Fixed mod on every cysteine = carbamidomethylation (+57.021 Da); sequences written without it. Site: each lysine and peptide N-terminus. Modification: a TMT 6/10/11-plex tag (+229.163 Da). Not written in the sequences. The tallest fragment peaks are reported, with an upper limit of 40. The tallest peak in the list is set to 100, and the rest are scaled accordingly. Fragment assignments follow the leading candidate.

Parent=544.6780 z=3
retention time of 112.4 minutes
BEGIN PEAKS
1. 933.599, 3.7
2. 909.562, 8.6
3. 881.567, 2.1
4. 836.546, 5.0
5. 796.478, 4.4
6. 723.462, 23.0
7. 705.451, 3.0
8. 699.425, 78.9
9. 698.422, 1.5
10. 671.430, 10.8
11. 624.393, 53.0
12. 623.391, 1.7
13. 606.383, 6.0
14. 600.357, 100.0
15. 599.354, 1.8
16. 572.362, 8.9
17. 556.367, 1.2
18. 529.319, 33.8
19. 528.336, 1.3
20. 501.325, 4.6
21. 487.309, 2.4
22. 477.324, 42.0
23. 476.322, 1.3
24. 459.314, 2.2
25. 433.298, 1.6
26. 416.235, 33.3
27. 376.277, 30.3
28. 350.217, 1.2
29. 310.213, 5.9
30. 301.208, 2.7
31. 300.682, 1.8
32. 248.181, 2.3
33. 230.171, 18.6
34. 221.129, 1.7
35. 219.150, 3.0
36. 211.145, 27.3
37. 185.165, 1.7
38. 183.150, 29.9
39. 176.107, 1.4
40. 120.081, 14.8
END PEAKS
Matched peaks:
376.277 y1 +K
477.324 y2 +T
624.393 y3 +F
723.462 y4 +V
836.546 y5 +L
933.599 y6 +P
301.208 b1 +A
416.235 b2 +D
529.319 b3 +I
600.357 b4 +A
699.425 b5 +V
796.478 b6 +P
909.562 b7 +L
459.314 y2-H2O
606.383 y3-H2O
705.451 y4-H2O
501.325 a3
572.362 a4
671.430 a5
881.567 a7
183.150 PL-CO internal
211.145 PL internal
310.213 VPL internal
120.081 imm. F
230.171 cleaved tag
Match: ADIAVPLVFTK
Estimated probability: 0.99
Chemical formula: C72[13C]8H132N14[15N]2O19; Mass error: +3.5 ppm; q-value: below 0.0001; Protein match: Microtubule-associated protein 6 (Map6, Q7TSJ2); Species: Mus musculus; Stretches of unproven order: none

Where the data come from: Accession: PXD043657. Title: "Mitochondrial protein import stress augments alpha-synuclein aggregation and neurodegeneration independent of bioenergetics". Sample organism: Mus musculus. Sample details: material: spinal cord, Triton X-100 insoluble fraction; extract: 0.5% Triton X-100 insoluble fraction. The proteins underwent trypsin digestion. Spectra were acquired on Orbitrap Fusion Lumos.